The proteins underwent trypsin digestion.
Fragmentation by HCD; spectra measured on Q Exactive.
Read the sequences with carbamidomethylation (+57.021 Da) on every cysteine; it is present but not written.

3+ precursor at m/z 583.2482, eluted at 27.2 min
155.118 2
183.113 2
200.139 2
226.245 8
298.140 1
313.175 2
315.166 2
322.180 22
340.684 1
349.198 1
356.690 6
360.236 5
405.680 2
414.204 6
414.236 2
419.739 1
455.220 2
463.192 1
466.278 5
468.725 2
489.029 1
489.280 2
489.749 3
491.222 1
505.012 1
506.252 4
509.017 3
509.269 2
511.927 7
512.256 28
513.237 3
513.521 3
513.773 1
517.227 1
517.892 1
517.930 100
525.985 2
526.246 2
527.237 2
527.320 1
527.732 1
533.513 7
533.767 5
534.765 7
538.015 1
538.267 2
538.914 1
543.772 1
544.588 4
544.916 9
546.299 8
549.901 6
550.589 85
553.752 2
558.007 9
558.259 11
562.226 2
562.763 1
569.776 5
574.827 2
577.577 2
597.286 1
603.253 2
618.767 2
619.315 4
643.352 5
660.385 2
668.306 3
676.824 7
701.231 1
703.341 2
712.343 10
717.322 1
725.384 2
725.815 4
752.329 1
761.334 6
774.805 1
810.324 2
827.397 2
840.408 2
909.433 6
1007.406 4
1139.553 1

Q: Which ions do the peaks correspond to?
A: {"y3": 360.236, "y4": 489.280, "y5": 546.299, "y6": 643.352, "y6(2+)": 322.180, "y7(2+)": 405.680, "y8(2+)": 463.192, "y13(2+)": 774.805, "y14(2+)": 810.324, "b2": 200.139, "b3": 315.166, "b4": 414.236, "b5": 527.320, "y6-H2O(2+)": 313.175, "y7-H3PO4(2+)": 356.690, "y8-H3PO4": 827.397, "y8-H3PO4(2+)": 414.204, "y10-H3PO4(2+)": 562.226, "y11-H3PO4(2+)": 618.767, "y12-H3PO4(2+)": 668.306, "y13-H3PO4(2+)": 725.815, "y14-H3PO4(2+)": 761.334, "b2-NH3": 183.113, "b3-NH3": 298.140, "b7-H3PO4": 725.384, "b8-H3PO4": 840.408, "b9-H3PO4": 1007.406, "b14-H3PO4(2+)": 752.329, "parent-H3PO4(3+)": 550.589, "parent-NH3(3+)": 577.577}

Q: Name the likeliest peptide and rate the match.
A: KADVLS(+79.97)EDS(+79.97)PGEGRK (confidence 99%)

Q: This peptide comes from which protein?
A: Dentin sialophosphoprotein-like protein (T5N23_120, Q9M1S4), residues 490 to 504 (other genes whose proteins hold it: 2).

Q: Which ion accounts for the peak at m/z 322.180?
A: Peak m/z 322.180 -> y6(2+): the last 6 residues (PGEGRK), charge 2+.

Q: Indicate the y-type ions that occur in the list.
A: y3, y4, y5, y6, y7, y8, y13 and y14.

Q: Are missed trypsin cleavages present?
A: 2, after K1 and R14.